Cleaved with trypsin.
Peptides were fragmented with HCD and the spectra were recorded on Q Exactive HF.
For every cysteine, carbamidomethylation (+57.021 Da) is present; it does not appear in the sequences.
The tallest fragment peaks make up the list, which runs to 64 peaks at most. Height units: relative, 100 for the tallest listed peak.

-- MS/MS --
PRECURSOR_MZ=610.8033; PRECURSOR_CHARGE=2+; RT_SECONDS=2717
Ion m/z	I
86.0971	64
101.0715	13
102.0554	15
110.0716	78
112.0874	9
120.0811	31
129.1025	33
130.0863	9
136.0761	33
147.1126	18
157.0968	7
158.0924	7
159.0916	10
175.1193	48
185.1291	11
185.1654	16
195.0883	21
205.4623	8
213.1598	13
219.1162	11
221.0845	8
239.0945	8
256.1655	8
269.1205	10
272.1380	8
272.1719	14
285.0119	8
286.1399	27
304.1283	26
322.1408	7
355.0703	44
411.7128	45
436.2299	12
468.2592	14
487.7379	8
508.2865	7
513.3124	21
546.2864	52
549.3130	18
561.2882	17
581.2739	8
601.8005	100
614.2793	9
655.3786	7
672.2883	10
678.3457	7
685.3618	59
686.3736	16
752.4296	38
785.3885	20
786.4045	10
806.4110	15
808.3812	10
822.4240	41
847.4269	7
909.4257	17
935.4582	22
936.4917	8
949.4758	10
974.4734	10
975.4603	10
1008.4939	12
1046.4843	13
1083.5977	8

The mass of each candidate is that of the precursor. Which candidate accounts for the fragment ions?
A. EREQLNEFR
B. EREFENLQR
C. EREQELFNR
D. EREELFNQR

Pick C, EREQELFNR.

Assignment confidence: 0.99
Peaks accounted for: 86.0971 immonium L/I, 101.0715 immonium Q, 102.0554 a1, 112.0874 immonium R-NH3, 120.0811 immonium F, 158.0924 y1-NH3, 175.1193 y1, 269.1205 b2-NH3, 272.1380 y2-NH3, 436.2299 y3, 546.2864 y8++, 549.3130 y4, 601.8005 precursor-H2O++, 672.2883 b5, 678.3457 y5, 785.3885 b6, 806.4110 y6, 935.4582 y7, 1046.4843 b8